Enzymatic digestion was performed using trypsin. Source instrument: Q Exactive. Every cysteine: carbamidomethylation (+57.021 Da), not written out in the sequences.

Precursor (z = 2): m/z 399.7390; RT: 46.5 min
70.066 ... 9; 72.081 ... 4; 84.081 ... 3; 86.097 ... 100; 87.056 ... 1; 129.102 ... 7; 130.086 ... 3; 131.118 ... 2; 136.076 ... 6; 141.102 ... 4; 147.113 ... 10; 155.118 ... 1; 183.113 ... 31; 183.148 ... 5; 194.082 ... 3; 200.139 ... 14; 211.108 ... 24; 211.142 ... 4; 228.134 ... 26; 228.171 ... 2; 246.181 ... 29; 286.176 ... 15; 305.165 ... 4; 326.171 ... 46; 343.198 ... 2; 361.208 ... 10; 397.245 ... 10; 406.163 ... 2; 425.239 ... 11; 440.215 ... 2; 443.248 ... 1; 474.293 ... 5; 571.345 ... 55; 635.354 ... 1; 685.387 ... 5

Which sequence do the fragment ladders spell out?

Neutral mass 797.463 Da (precursor m/z 399.7390, 2+).

y series (read from the C-terminus; start 19.018, water plus a proton):
y1 147.113: +128.095 = K
y2 246.181: +99.068 = V
y3 361.208: +115.027 = D
y4 474.293: +113.085 = L/I
y5 571.345: +97.052 = P
y6 685.387: +114.042 = N
Gap from the last y ion to MH+: 113.08 = L/I

The spectrum matches LNPLDVK, whose calculated mass is 797.465 Da. Note that the steps do not separate L from I.

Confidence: very high, 99%
Fragment assignments: 70.07 -> P immonium; 72.08 -> V immonium; 84.08 -> K-NH3 immonium; 86.10 -> L/I immonium; 87.06 -> N immonium; 129.10 -> y1-H2O; 130.09 -> y1-NH3; 147.11 -> y1; 183.15 -> int. PL-CO; 200.14 -> a2; 211.11 -> b2-NH3; 211.14 -> int. PL; 228.13 -> b2; 228.17 -> y2-H2O; 246.18 -> y2; 286.18 -> y5++; 326.17 -> int. PLD; 343.20 -> y6++; 361.21 -> y3; 425.24 -> int. PLDV; 440.22 -> int. NPLD; 474.29 -> y4; 571.35 -> y5; 685.39 -> y6